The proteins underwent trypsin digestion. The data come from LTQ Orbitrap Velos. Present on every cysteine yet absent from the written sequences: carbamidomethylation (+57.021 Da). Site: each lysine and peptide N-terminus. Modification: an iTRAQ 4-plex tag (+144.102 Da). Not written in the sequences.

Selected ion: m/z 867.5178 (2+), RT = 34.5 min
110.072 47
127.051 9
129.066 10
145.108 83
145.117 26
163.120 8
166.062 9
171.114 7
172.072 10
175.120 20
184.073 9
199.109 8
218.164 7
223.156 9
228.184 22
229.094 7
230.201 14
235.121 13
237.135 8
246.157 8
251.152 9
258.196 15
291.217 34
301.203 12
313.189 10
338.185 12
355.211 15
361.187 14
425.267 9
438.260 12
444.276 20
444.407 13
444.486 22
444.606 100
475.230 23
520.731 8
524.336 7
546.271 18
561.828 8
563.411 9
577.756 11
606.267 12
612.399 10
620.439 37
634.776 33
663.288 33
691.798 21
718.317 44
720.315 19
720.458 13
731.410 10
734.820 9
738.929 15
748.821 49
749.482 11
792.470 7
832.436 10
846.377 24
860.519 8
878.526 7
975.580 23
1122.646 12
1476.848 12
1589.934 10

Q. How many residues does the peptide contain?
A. The peptide is 11 residues long.

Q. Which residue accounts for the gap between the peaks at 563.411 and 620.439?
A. The spacing of 57.028 matches glycine (G), whose residue mass is 57.021.

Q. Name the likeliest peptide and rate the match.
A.
1) IPTRPFEEGKK, probability 99%

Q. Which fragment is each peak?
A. {"291.22": "y1", "563.41": "y2", "620.44": "y3", "749.48": "y4", "878.53": "y5", "1122.65": "y7", "561.83": "y7^2", "1476.85": "y10", "738.93": "y10^2", "258.20": "b1", "612.40": "b4", "860.52": "y5-H2O", "230.20": "a1", "145.11": "whole tag"}

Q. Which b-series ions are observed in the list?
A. b1 and b4.

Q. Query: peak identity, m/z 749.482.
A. m/z 749.482 = y4; the last 4 residues (EGKK), charge 1+.

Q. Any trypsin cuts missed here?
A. 1 in total, after K10.

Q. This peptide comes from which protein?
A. Golgi reassembly-stacking protein 2 (GORASP2, Q9H8Y8), residues 202 to 212.